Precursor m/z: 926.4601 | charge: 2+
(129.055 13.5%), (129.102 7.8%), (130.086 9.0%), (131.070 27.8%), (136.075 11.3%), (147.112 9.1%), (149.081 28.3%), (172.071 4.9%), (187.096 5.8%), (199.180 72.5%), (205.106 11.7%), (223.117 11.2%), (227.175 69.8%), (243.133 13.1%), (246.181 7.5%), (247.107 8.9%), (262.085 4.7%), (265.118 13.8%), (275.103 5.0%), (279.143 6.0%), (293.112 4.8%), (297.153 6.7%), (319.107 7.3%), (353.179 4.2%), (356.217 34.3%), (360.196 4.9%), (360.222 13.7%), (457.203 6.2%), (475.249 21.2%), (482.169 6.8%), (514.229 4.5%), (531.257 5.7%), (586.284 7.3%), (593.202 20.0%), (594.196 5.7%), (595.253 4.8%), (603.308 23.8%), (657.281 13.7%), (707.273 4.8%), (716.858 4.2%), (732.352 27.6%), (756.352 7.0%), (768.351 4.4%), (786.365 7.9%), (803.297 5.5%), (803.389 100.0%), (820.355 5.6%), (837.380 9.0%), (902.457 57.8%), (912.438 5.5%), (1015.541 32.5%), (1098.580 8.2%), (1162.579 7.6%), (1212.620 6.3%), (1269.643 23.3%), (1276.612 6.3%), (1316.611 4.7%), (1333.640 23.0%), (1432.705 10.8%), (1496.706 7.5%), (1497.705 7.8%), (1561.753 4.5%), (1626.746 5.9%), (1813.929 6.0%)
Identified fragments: y1 = 147.11, y2 = 246.18, y3 = 360.22, y4 = 475.25, y5 = 603.31, y6 = 732.35, y7 = 803.39, y8 = 902.46, y9 = 1015.54, y10 = 1162.58, y11 = 1276.61, y12 = 1333.64, y13 = 1496.71, b2 = 227.18, b3 = 356.22, b7 = 837.38, y1-H2O = 129.10, y1-NH3 = 130.09, y5-NH3 = 586.28, y7-NH3 = 786.37, y10-CH4SO = 1098.58, y11-CH4SO = 1212.62, y12-CH4SO = 1269.64, y12-NH3 = 1316.61, y13-CH4SO = 1432.71, y14-CH4SO = 1561.75, b7-NH3 = 820.36, a2 = 199.18, internal-GN = 172.07, internal-LE = 243.13, internal-NM[Oxidation] = 262.09, internal-EY-CO = 265.12, internal-EY-H2O = 275.10, internal-EY = 293.11, internal-GNM[Oxidation] = 319.11, internal-M[Oxidation]LV = 360.20, internal-QDNV = 457.20, internal-YGNM[Oxidation] = 482.17, imm(Y) = 136.08, y13 isotope = 1497.71
Putative peptide: LLEYGNM[Oxidation]LVAEQDNVK
Certainty: confident
Molecular formula: C80H130N20O28S
Monoisotopic mass: 1850.9084 Da
Precursor mass error: -1.5 ppm
Explained intensity: 76%
Bond coverage: 14 of 15
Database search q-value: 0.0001

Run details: The sample was sourced from Marchantia polymorpha. Proteolysis: trypsin. Fragmentation: HCD; instrument: Orbitrap Exploris 480.